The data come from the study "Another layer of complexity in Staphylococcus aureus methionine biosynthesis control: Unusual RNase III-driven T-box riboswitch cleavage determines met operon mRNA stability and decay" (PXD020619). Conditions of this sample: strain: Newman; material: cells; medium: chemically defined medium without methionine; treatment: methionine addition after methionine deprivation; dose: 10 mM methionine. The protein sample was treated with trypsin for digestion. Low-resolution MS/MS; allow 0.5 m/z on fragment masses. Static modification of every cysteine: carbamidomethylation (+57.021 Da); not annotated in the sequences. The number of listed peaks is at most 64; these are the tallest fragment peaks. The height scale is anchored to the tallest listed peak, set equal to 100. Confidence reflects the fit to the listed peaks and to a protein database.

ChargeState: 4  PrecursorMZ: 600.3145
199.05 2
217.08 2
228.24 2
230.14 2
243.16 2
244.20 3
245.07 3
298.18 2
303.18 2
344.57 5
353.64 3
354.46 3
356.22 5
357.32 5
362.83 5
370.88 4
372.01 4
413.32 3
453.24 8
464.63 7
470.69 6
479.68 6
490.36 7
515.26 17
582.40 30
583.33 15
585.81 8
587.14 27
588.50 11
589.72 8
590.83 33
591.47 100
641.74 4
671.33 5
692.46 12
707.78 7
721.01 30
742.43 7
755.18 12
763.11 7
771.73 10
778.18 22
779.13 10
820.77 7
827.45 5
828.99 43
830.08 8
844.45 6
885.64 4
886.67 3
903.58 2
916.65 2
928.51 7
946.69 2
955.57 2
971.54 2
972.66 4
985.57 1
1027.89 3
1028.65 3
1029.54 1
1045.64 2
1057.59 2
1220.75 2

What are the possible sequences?
K(+8)AK(+8)PSTLTDGYYETSIHSFTK(+8)
Conf.: 99%

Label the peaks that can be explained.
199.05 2 unknown
217.08 2 unknown
228.24 2 unknown
230.14 2 unknown
243.16 2 unknown
244.20 3 unknown
245.07 3 unknown
298.18 2 unknown
303.18 2 unknown
344.57 5 unknown
353.64 3 unknown
354.46 3 unknown
356.22 5 unknown
357.32 5 unknown
362.83 5 unknown
370.88 4 y6++
372.01 4 unknown
413.32 3 unknown
453.24 8 unknown
464.63 7 unknown
470.69 6 unknown
479.68 6 unknown
490.36 7 y4+
515.26 17 unknown
582.40 30 unknown
583.33 15 unknown
585.81 8 unknown
587.14 27 unknown
588.50 11 unknown
589.72 8 unknown
590.83 33 y15+++
591.47 100 b16+++
641.74 4 unknown
671.33 5 b12++
692.46 12 y11++
707.78 7 unknown
721.01 30 y12++
742.43 7 b7+
755.18 12 y20+++
763.11 7 unknown
771.73 10 unknown
778.18 22 y13++ or b14-NH3++
779.13 10 unknown
820.77 7 unknown
827.45 5 y7+
828.99 43 y14++
830.08 8 unknown
844.45 6 unknown
885.64 4 y15++
886.67 3 unknown
903.58 2 unknown
916.65 2 unknown
928.51 7 y8+
946.69 2 unknown
955.57 2 unknown
971.54 2 unknown
972.66 4 unknown
985.57 1 unknown
1027.89 3 unknown
1028.65 3 unknown
1029.54 1 unknown
1045.64 2 unknown
1057.59 2 y9+
1220.75 2 y10+

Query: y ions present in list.
y4, y6, y7, y8, y9, y10, y11, y12, y14, y15 and y20.